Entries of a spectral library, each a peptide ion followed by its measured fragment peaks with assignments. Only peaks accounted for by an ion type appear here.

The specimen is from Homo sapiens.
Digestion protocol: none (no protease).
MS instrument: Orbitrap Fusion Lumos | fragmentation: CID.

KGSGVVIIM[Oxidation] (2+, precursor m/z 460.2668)
m/z 166.053; int 405; ann y1 / m/z 215.139; int 25; ann y2-CH4SO
m/z 279.137; int 584; ann y2 / m/z 377.746; int 19; ann b8++
m/z 392.221; int 166; ann y3 / m/z 428.269; int 63; ann parent-CH4SO++
m/z 429.246; int 319; ann b5 / m/z 491.290; int 257; ann y4
m/z 528.314; int 222; ann b6 / m/z 641.399; int 716; ann b7
m/z 754.483; int 1000; ann b8
Chance of being right: 0.99